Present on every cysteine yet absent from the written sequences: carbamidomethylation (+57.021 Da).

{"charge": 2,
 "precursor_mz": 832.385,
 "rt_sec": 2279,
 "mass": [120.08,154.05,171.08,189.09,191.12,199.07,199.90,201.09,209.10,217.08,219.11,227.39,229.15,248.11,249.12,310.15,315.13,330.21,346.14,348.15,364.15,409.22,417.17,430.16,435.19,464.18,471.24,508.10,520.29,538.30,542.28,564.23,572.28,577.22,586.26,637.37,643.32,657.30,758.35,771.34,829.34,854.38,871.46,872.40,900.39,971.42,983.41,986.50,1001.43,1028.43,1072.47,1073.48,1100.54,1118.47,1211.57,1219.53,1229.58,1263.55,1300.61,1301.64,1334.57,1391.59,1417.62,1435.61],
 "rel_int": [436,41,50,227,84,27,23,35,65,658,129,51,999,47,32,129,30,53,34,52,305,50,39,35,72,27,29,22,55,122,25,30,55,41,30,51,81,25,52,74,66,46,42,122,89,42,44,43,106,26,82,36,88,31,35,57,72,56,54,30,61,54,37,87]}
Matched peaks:
y(2) +PL	229.15
y(3) +T	330.21
y(5) +HA	538.30
y(6) +V	637.37
y(8) +AY	871.46
y(9) +D	986.50
y(10) +N	1100.54
y(11) +E	1229.58
y(12) +A	1300.61
b(2) +SE	217.08
b(3) +F	364.15
b(4) +A	435.19
b(5) +E	564.23
b(11)	1263.55
b(12) +A	1334.57
b(13) +T	1435.61
y(5)-H2O	520.29
y(11)-H2O	1211.57
b(2)-H2O	199.07
b(3)-H2O	346.14
b(4)-H2O	417.17
b(13)-H2O	1417.62
a(2)	189.09
FA-CO internal	191.12
AE internal	201.09
HA internal	209.10
FA internal	219.11
HAT internal	310.15
AEN internal	315.13
EFA internal	348.15
VHAT internal	409.22
AEND internal	430.16
NDAY internal	464.18
imm. F	120.08
Best hit: SEFAENDAYVHATPL, probability 99%
Mods: none
Formula: C74H106N18O26
Monoisotopic mass: 1662.7526 Da
Share of listed intensity explained: 74%
Source protein: Dihydrolipoyllysine-residue acetyltransferase component of pyruvate dehydrogenase complex (aceF, P06959)
Location: 318-332
Neutral mass: 1662.755 Da

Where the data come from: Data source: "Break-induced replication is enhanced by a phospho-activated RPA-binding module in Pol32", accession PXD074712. Species listed for the study: Escherichia coli and Saccharomyces cerevisiae. Recorded for this sample: material: recombinant Trx-Pol32 RBM (aa 248-264) fusion protein expressed in E. coli; treatment: in vitro kinase reaction with TAP-tagged Rim11. Proteins were subjected to digestion with trypsin. Note that the data were acquired on Orbitrap Exploris 480 with HCD fragmentation.